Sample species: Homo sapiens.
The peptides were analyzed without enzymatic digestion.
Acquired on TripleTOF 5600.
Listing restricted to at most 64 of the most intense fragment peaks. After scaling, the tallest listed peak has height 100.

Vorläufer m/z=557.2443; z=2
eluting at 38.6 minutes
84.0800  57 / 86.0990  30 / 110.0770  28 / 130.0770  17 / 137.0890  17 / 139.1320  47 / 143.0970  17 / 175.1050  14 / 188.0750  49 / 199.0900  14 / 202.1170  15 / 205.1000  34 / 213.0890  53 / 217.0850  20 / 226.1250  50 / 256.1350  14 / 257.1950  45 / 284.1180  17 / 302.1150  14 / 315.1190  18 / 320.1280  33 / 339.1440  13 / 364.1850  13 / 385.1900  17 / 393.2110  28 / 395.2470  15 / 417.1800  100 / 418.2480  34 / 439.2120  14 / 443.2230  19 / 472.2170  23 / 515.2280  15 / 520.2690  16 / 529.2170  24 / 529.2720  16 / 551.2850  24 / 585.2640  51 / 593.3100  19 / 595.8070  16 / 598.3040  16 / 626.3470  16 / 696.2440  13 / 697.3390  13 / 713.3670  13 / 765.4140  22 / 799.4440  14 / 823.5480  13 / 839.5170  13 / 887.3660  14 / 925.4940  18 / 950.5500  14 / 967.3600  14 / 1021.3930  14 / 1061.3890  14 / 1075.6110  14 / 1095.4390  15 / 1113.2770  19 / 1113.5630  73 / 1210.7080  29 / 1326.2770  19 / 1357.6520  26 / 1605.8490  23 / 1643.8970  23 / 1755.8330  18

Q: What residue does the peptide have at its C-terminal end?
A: Tryptophan [W].

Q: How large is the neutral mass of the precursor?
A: Evaluating 2 × (m/z − 1.00728) gives 1112.474 Da.

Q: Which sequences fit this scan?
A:
1. SESPQPAPDW, almost certain, 99%

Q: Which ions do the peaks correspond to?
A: 205.10 is y1 | 217.09 is b2 | 302.12 is y2-18 | 320.13 is y2 | 417.18 is y3 | 529.22 is b5 | 585.26 is y5